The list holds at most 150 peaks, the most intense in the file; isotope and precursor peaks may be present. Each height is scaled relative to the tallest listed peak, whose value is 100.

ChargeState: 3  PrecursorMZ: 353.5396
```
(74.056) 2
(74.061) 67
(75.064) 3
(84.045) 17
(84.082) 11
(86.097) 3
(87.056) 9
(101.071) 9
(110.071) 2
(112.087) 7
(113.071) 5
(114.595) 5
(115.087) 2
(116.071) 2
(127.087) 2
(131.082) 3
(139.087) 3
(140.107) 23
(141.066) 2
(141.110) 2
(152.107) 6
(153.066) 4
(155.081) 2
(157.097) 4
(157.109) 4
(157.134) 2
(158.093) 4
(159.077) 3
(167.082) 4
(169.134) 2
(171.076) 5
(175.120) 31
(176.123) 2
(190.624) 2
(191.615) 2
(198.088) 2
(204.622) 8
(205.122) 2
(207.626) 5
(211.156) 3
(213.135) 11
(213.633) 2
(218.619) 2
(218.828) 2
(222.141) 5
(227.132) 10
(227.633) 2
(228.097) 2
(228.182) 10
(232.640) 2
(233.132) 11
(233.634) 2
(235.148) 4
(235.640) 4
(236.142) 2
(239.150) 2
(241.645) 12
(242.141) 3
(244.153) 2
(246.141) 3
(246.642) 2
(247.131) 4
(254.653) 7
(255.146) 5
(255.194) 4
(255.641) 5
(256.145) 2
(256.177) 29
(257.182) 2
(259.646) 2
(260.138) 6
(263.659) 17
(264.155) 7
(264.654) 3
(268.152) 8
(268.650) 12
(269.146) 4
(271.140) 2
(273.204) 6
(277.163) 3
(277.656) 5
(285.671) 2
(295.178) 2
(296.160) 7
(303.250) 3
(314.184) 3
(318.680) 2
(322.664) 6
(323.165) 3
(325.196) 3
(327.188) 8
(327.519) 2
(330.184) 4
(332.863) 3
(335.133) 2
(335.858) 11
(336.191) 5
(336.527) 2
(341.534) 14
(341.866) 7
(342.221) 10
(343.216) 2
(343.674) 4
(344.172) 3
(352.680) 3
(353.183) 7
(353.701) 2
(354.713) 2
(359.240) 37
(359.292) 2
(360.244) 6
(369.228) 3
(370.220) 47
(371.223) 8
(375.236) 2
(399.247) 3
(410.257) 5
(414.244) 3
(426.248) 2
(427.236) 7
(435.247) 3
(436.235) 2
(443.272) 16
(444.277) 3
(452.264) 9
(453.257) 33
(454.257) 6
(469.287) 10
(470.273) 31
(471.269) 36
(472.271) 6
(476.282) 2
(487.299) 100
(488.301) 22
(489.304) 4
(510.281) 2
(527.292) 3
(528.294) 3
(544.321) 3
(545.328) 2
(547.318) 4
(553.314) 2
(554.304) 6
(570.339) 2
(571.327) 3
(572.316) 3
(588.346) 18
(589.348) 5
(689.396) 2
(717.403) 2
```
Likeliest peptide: RVNTTQK[Propionyl]R, probability 0.90
Modified residues: propionylation on K7
Formula: C43H79N17O14
Error: -2.1 ppm
Matched intensity: 59%
Protein's organism: Homo sapiens
Residues the ladder does not order: R1-V2
Fragment matches: y(3)+ 487.299 | imm. T 74.061 | b(3)+ 370.220 | y(2)+ 359.240 | b(4)+ 471.269 | b(4)-H2O+ 453.257 | y(3)-NH3+ 470.273 | y(1)+ 175.120 | b(2)+ 256.177 | y(3)+ M+1 488.301 | y(4)+ 588.346 | imm. Q-NH3 84.045 | a(4)+ 443.272 | a(2)+ 228.182 | a(3)+ 342.221 | b(4)-H2O++ 227.132 | y(3)-H2O+ 469.287 | imm. N 87.056 | imm. Q 101.071 | b(3)+ M+1 371.223 | imm. R-NH3 112.087 | b(4)-H2O+ M+1 454.257 | b(4)+ M+1 472.271 | y(2)+ M+1 360.244 | b(5)-H2O+ 554.304 | b(5)-H2O++ 277.656 | y(4)+ M+1 589.348 | y(3)-NH3++ 235.640 | y(1)-H2O+ 157.109 | y(3)+ M+2 489.304 | y(1)-NH3+ 158.093 | b(5)+ 572.316 | imm. T M+1 75.064 | a(4)+ M+1 444.277 | a(5)+ 544.321 | b(2)-NH3+ 239.150 | y(3)++ 244.153 | y(4)-H2O+ 570.339 | b(2)+ M+1 257.182 | b(4)-H2O++ M+1 227.633 | y(5)+ 689.396 | y(4)-H2O++ 285.671 | a(5)+ M+1 545.328 | y(3)-NH3++ M+1 236.142 | y(1)+ M+1 176.123

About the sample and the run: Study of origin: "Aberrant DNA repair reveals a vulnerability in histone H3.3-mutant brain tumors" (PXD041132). Sampled organism(s): Homo sapiens. Experimental condition: strain: U2OS; material: cells (histone gel bands from total extract). Proteolysis: trypsin. These are HCD spectra acquired on Q Exactive HF.